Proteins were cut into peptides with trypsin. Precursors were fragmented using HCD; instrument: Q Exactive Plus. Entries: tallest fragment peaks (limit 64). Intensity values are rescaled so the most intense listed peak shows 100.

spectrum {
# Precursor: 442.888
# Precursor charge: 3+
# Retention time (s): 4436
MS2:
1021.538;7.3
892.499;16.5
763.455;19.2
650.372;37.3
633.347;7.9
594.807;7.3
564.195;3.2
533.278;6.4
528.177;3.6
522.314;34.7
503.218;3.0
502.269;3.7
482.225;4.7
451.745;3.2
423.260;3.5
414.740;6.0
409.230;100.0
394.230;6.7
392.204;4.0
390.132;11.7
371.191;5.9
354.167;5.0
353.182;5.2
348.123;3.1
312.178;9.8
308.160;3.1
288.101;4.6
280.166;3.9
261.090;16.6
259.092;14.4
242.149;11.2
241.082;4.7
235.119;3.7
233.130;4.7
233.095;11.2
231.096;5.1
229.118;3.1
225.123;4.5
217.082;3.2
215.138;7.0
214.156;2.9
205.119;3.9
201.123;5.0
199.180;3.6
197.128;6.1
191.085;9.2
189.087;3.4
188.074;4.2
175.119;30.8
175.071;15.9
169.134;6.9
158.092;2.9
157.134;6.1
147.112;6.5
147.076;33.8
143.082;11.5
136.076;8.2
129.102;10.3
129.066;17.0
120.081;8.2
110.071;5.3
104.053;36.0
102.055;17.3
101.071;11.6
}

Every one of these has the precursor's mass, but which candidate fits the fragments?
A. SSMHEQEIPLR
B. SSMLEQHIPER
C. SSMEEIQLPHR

SSMEEIQLPHR, choice C. The b and y ions that match come to 3 for A, 3 for B and 11 for C.

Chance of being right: 99%
Fragment annotation:
ion	m/z
y1	175.119
y2	312.178
y3	409.230
y3 2+	205.119
y4	522.314
y5	650.372
y6	763.455
y7	892.499
y8	1021.538
b2	175.071
b5	564.195
y1-NH3	158.092
y3-NH3	392.204
y5-NH3	633.347
y8-H2O 2+	502.269
b3-H2O	288.101
a2	147.076
IQ-CO internal	214.156
EE-CO internal	231.096
ME-CO internal	233.095
PH internal	235.119
EE-H2O internal	241.082
IQ internal	242.149
EE internal	259.092
ME internal	261.090
SME internal	348.123
EIQ-H2O internal	353.182
EIQ internal	371.191
MEE internal	390.132
MEEI internal	503.218
immonium Q	101.071
immonium E	102.055
immonium M	104.053
immonium H	110.071